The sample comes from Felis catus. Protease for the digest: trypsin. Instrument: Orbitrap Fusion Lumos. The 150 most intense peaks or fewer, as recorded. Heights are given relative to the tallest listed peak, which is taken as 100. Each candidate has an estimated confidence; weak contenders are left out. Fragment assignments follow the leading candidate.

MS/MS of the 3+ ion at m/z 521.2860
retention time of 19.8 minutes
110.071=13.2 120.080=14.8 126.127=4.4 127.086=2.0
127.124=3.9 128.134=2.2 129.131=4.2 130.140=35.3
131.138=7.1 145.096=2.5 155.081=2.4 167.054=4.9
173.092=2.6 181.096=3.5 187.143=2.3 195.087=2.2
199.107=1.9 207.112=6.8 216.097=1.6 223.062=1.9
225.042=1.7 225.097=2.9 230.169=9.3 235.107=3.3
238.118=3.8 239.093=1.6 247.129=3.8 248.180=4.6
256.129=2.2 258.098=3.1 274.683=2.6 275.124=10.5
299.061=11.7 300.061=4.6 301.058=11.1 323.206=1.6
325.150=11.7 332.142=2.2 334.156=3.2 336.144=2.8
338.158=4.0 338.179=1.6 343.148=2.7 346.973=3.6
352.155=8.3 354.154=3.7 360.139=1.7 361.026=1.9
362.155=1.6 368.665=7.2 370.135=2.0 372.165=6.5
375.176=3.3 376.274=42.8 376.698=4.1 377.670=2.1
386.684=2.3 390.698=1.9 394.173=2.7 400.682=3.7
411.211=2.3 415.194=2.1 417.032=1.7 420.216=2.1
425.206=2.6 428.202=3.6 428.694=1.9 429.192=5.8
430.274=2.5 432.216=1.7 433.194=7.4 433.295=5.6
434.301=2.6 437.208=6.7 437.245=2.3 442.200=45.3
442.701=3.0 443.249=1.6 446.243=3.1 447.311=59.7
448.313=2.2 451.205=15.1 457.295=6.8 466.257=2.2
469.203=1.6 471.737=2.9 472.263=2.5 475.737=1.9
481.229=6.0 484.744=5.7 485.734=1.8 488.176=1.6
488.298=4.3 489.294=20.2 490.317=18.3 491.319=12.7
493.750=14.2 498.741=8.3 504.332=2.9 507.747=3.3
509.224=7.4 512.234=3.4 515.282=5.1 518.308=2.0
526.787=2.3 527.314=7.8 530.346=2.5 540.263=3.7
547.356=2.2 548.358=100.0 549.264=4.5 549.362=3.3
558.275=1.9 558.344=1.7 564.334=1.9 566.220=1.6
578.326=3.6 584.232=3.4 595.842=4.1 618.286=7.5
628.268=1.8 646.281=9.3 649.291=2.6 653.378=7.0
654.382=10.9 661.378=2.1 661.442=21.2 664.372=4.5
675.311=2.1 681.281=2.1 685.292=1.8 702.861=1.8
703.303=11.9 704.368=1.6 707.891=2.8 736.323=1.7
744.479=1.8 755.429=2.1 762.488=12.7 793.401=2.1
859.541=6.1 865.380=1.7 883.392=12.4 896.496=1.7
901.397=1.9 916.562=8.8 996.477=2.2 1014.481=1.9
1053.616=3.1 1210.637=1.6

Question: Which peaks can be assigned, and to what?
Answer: 110.07 (Imm-H); 120.08 (Imm-F); 126.13 (tag reporter); 127.09 (GP-CO internal); 127.12 (tag reporter); 128.13 (tag reporter); 129.13 (tag reporter); 130.14 (tag reporter); 131.14 (tag reporter); 145.10 (TA-CO internal); 155.08 (GP internal); 173.09 (TA internal); 181.10 (PT-H2O internal); 195.09 (HG internal); 199.11 (PT internal); 207.11 (a2); 225.10 (SH internal); 230.17 (intact tag); 235.11 (b2); 238.12 (GPT-H2O internal); 247.13 (HH-CO internal); 256.13 (GPT internal); 274.68 (y3++); 275.12 (HH internal); 332.14 (HHG internal); 343.15 (b6-H2O++); 352.16 (b6++); 354.15 (b3-H2O); 362.16 (SHH internal); 372.17 (b3); 376.27 (y1); 400.68 (b7++); 430.27 (y6++); 442.20 (b8-H2O++); 442.70 (b8-H2O++ iso1); 443.25 (y10+++); 447.31 (y2); 448.31 (y2 iso1); 451.21 (b8++); 469.20 (HHHG internal); 472.26 (y11+++); 481.23 (a4); 498.74 (b9-H2O++); 507.75 (b9++); 509.22 (b4); 515.28 (p-H2O+++); 518.31 (y8-H2O++); 527.31 (y8++); 530.35 (y3-H2O); 548.36 (y3); 549.26 (b10-H2O++); 549.36 (y3 iso1); 558.28 (b10++); 595.84 (y9++); 618.29 (a5); 628.27 (b5-H2O); 646.28 (b5); 661.44 (y4); 664.37 (y10++); 675.31 (a6); 685.29 (b6-H2O); 703.30 (b6); 707.89 (y11++); 744.48 (y5-H2O); 762.49 (y5); 859.54 (y6); 883.39 (b8-H2O); 901.40 (b8); 916.56 (y7); 996.48 (b9-H2O); 1014.48 (b9); 1053.62 (y8)

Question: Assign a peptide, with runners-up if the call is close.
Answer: FSHHHGPTITAK(+229.16)
Probability: 0.99